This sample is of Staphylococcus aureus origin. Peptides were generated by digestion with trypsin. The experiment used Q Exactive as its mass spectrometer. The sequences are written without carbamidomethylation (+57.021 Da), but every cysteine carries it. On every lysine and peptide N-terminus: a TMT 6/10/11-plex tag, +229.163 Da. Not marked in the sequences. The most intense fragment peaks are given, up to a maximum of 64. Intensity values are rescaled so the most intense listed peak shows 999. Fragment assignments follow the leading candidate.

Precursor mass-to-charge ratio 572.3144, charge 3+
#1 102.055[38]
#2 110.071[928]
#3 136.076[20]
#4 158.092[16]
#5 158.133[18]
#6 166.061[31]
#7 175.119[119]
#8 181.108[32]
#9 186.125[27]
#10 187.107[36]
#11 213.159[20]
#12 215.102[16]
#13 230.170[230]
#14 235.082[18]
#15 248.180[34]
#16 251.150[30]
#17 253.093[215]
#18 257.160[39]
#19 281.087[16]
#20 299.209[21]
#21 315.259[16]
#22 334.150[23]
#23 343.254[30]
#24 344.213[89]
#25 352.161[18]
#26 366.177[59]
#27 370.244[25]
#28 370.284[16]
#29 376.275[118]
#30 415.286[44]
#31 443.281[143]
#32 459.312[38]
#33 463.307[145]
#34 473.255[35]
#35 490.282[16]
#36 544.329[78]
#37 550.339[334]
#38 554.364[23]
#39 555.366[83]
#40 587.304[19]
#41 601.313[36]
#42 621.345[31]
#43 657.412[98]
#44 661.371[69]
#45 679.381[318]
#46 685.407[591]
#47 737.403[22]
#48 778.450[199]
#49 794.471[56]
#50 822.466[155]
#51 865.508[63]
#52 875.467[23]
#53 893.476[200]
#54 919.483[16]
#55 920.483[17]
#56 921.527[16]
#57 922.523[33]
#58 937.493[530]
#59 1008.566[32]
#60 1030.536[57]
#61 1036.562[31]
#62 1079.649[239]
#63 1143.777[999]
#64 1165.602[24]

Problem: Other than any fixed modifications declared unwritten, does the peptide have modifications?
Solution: None to report.

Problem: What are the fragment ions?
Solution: 376.28 -> y1 +K | 463.31 -> y2 +S | 550.34 -> y3 +S | 679.38 -> y4 +E | 778.45 -> y5 +V | 893.48 -> y6 +D | 1030.54 -> y7 +H | 344.21 -> b1 +N | 443.28 -> b2 +V | 685.41 -> b4 +EI | 822.47 -> b5 +H | 937.49 -> b6 +D | 1036.56 -> b7 +V | 1165.60 -> b8 +E | 661.37 -> y4-H2O | 875.47 -> y6-H2O | 919.48 -> b6-H2O | 415.29 -> a2 | 544.33 -> a3 | 657.41 -> a4 | 794.47 -> a5 | 1008.57 -> a7 | 187.11 -> internal-DV-CO | 215.10 -> internal-DV | 251.15 -> internal-IH | 253.09 -> internal-HD | 352.16 -> internal-HDV | 366.18 -> internal-IHD | 102.06 -> Imm-E | 110.07 -> Imm-H | 230.17 -> intact tag | 920.48 -> b6-H2O M+1

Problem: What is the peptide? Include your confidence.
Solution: NVEIHDVESSK (99%)

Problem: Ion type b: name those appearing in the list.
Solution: b1, b2, b4, b5, b6, b7 and b8.